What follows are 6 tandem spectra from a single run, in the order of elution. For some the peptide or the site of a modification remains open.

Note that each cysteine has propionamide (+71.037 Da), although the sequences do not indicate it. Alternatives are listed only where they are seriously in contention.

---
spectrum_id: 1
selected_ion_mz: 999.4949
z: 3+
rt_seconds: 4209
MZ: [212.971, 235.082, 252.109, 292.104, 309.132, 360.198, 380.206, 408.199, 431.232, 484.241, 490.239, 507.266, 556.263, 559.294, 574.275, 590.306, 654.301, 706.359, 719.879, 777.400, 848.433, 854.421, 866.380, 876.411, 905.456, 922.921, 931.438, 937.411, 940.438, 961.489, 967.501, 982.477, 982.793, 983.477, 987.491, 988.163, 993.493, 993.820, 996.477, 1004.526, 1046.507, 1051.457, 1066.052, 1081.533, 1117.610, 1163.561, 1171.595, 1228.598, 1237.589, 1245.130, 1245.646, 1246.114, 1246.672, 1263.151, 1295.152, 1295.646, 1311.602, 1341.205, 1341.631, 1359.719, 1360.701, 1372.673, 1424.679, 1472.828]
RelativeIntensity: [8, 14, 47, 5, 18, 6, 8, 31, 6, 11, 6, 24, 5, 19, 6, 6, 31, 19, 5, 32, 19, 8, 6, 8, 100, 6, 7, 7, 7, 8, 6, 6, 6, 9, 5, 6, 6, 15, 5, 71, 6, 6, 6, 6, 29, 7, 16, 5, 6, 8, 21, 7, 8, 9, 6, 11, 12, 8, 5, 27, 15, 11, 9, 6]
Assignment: NHGVVM[Oxidation]PDANKENTLN[Deamidated]QLVGAAFGAAGQR, possible / NHGVVM[Oxidation]PDANKEN[Deamidated]TLNQLVGAAFGAAGQR, possible / NHGVVM[Oxidation]PDANKENTLNQLVGAAFGAAGQR picked at isotope +1, unlikely
Measured neutral mass: 2995.463 Da
Peak labels (best match):
235.082  b2-NH3
252.109  b2
292.104  b3-NH3
309.132  b3
360.198  y3
380.206  a4
408.199  b4
431.232  y4
490.239  b5-NH3
507.266  b5
559.294  y6
590.306  b6-CH4SO
654.301  b6
706.359  y7
777.400  y8
848.433  y9
866.380  b8
876.411  b16++
905.456  y10
931.438  b17-H2O++
937.411  b9
940.438  b17++
987.491  y11-NH3
993.493  parent-H2O+++
993.820  parent-NH3+++
1004.526  y11
1046.507  b19++
1051.457  b10
1066.052  y21++
1117.610  y12
1163.561  y23-NH3++
1295.152  y25++
1295.646  y25++ isotope
1360.701  y14

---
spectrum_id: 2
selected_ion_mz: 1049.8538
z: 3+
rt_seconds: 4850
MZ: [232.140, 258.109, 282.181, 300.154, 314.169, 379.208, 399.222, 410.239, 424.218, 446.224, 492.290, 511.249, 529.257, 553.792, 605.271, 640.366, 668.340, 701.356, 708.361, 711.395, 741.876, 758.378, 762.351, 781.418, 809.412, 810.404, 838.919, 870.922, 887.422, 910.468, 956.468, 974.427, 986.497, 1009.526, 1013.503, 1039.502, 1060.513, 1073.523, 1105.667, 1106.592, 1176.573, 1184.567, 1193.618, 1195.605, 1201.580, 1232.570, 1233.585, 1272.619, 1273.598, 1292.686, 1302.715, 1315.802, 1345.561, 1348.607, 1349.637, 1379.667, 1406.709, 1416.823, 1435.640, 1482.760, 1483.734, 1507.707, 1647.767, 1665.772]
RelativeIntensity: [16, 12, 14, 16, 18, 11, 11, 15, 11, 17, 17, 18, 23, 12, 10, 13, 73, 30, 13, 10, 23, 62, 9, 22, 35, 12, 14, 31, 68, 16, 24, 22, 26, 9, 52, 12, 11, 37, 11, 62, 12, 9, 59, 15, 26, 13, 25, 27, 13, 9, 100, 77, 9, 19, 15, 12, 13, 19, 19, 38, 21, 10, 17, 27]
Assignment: DVVFN[Deamidated]YLHATAFQGTPLAQSVEGPSENVR, likely
Measured neutral mass: 3146.540 Da
Peak labels:
282.181  int. PLA
314.169  b3
410.239  int. PLAQ
701.356  y6
741.876  y14++
758.378  y7
887.422  y8
986.497  y9
1060.513  b9
1073.523  y10
1184.567  y11-NH3
1195.605  b22++
1201.580  y11
1272.619  y12
1379.667  b12
1482.760  y14
1507.707  b13
1647.767  b15-H2O
1665.772  b15

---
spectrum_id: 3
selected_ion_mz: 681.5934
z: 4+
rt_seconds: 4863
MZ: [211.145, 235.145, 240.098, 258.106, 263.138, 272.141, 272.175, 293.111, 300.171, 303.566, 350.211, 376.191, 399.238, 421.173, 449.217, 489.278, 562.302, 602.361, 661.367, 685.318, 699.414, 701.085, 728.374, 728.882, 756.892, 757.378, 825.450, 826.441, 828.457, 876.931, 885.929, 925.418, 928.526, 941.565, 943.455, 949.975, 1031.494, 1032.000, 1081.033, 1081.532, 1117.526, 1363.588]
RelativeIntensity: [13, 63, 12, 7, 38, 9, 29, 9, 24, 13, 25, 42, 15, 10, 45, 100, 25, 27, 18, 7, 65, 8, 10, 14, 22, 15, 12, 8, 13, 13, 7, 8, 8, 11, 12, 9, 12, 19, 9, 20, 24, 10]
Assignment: YVWLVYEQEGPLKCDEPILSNR picked at isotope +1, confident
Backbone bonds with an ion: 14 of 21 | Measured neutral mass: 2722.344 Da (M+1 peak)
Peak labels:
211.145  int. PL
235.145  a2
240.098  int. EQ-H2O
258.106  int. EQ
263.138  b2
272.175  int. WL-CO
293.111  int. YE
300.171  int. WL
350.211  y6++
376.191  y3
399.238  int. VWL
421.173  int. YEQ
449.217  b3
489.278  y4
562.302  b4
602.361  y5
661.367  b5
699.414  y6
728.374  y12++
728.882  y12++ isotope
756.892  y13++
828.457  y7
876.931  y15-NH3++
949.975  y16++
1031.494  y17++
1032.000  y17++ isotope
1081.033  y18++
1081.532  b8
1117.526  y9

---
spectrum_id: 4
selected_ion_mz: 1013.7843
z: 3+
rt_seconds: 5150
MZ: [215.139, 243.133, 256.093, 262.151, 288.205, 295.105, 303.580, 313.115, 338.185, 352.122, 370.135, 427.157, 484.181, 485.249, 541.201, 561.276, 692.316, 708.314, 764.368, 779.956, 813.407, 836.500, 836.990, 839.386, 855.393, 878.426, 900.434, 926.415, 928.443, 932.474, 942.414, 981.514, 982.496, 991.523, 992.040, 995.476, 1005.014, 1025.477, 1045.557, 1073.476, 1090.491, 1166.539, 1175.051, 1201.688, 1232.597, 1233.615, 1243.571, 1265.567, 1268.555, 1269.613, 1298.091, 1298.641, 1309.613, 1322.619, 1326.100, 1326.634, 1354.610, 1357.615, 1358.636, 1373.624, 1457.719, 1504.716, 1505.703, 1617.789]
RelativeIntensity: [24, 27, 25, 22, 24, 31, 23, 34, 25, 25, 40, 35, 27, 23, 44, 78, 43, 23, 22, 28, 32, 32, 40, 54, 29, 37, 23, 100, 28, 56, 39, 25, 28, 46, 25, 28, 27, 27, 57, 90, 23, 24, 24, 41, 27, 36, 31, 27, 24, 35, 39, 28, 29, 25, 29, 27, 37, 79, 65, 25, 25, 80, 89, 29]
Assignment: EGSGGGGGM[Oxidation]DDIFSHIFGGGLFSFMGNQSR picked at isotope +2, probable
Backbone bonds with an ion: 12 of 29 | Measured neutral mass: 3038.331 Da (M+2 peak)
Peak labels:
256.093  b3-H2O
262.151  y2
313.115  b4-H2O
338.185  int. SHI
370.135  b5-H2O
427.157  b6-H2O
484.181  b7-H2O
485.249  int. IFSH
541.201  b8-H2O
561.276  y5
692.316  y6
839.386  y7
926.415  y8
1073.476  y9
1166.539  y21++
1243.571  y11
1268.555  y23++
1357.615  y13
1373.624  y27-H2O++
1504.716  y14
1617.789  y15

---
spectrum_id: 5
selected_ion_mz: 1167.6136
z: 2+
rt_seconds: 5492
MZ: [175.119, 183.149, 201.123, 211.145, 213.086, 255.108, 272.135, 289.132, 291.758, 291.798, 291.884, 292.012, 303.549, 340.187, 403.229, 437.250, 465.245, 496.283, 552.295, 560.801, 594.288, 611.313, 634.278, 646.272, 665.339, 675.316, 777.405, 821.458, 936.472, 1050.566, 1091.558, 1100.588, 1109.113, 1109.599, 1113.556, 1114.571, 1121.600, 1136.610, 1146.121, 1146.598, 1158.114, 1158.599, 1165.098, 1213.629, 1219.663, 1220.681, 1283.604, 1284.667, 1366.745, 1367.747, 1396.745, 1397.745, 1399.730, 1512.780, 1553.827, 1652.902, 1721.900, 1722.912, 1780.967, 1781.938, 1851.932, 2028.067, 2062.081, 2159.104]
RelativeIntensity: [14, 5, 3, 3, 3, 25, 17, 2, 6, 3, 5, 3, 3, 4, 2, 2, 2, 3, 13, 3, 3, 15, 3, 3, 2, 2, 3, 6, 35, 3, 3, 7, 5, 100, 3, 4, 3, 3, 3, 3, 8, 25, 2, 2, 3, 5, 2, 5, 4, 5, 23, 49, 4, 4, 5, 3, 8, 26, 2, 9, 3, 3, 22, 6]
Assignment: DRPIEPLDLAVFWVEFVMR picked at isotope +2, confident
Backbone bonds with an ion: 10 of 18 | Measured neutral mass: 2333.213 Da (M+2 peak)
Peak labels:
175.119  y1
255.108  b2-NH3
272.135  b2
289.132  y2-NH3
340.187  int. PIE
465.245  b4-NH3
552.295  y4
560.801  b10++
594.288  b5-NH3
611.313  b5
821.458  b7
936.472  b8
1100.588  y18-NH3++
1109.113  y18++
1113.556  y8
1158.114  parent-NH3++
1219.663  b11
1366.745  b12
1367.747  b12 isotope
1396.745  y11
1397.745  y11 isotope
1721.900  y14
1722.912  y14 isotope

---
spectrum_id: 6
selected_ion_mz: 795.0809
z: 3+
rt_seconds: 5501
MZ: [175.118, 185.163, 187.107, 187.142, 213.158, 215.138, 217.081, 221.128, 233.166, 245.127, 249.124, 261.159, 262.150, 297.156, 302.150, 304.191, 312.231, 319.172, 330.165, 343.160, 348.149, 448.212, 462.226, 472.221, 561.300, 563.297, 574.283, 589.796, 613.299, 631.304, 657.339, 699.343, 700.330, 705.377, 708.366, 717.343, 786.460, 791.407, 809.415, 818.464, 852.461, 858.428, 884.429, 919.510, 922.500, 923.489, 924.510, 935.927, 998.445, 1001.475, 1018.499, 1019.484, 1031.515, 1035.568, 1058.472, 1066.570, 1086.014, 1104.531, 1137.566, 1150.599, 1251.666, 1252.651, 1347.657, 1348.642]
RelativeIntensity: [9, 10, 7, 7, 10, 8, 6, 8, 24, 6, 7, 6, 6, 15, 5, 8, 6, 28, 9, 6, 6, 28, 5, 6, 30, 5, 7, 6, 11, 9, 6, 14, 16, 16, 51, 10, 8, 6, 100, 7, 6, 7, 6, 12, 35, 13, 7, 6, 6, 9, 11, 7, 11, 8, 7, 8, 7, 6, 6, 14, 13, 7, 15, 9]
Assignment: EGGVFNLGPFITDLITFIEGSR picked at isotope +1, probable
Backbone bonds with an ion: 14 of 21 | Measured neutral mass: 2382.221 Da (M+1 peak)
Peak labels:
175.118  y1
187.142  int. IT-CO
215.138  int. IT
217.081  int. TD
221.128  int. TF-CO
233.166  int. FI-CO
245.127  y2-NH3
249.124  int. TF
261.159  int. FI
262.150  y2
302.150  y3-NH3
319.172  y3
330.165  int. ITD
343.160  b4
448.212  y4
472.221  b5-H2O
561.300  y5
574.283  int. PFITD
699.343  b7-H2O
700.330  b7-NH3
708.366  y6
717.343  b7
791.407  y7-H2O
809.415  y7
922.500  y8
1001.475  b10-NH3
1018.499  b10
1035.568  y9
1150.599  y10
1251.666  y11
1347.657  b13

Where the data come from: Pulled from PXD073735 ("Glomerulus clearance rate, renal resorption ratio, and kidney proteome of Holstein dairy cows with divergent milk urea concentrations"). The sample was sourced from Bos taurus. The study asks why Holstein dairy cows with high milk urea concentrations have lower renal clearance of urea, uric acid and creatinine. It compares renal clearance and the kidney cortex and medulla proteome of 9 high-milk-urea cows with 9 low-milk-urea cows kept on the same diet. The sample: strain: German Holstein; material: kidney cortex and medulla; medium: total mixed ration, 15% crude protein. Cleaved with trypsin. Spectrometer: Q Exactive HF.